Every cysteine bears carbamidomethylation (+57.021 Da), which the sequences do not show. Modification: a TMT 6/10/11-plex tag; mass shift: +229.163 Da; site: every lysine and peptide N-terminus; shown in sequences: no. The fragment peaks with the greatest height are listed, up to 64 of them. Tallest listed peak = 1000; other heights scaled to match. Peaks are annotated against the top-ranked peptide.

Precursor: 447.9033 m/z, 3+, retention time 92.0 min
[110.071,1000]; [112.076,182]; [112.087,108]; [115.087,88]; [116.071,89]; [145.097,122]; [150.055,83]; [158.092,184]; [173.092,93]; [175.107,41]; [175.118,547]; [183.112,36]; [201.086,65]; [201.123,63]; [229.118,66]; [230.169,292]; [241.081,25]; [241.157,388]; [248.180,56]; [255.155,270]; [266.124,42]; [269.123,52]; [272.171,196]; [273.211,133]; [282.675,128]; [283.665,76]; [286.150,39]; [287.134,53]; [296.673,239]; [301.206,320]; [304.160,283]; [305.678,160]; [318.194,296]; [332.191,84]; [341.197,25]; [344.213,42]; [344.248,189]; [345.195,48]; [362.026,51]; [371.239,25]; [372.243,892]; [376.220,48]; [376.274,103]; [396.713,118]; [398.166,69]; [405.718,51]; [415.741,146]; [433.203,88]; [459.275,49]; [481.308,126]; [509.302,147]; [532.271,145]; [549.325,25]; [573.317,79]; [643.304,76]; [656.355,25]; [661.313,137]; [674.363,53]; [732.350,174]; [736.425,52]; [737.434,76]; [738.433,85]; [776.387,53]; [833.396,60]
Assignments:
110.071 imm H
112.087 imm R-NH3
145.097 int(TA-CO)
158.092 y1-NH3
173.092 int(TA)
175.118 y1
201.086 int(AE)
201.123 int(EV-CO)
229.118 int(EV)
230.169 tag ion
255.155 b3(2+)
273.211 a1
286.150 y2-H2O
287.134 y2-NH3
296.673 b4-H2O(2+)
301.206 b1
304.160 y2
305.678 b4(2+)
332.191 b5-H2O(2+)
341.197 b5(2+)
344.248 a2
372.243 b2
396.713 b6-H2O(2+)
405.718 b6(2+)
433.203 y3
481.308 a3
509.302 b3
532.271 y4
643.304 y5-H2O
661.313 y5
732.350 y6
833.396 y7
Top hit: AAHTAEVEER - confident
Precursor mass error: -0.5 ppm
Matched intensity: 69%
Source protein: Uncharacterized protein (CHLRE_05g243801v5, A0A2K3DSB2)
Organism: Chlamydomonas reinhardtii
Measured neutral mass: 1340.688 Da
Order taken from the database: none

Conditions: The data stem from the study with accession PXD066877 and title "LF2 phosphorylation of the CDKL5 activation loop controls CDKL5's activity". The sample comes from Chlamydomonas reinhardtii. Sample details: method: TMT 6-plex, Q Exactive Plus. Proteins were subjected to digestion with trypsin. Method used for fragmentation: HCD.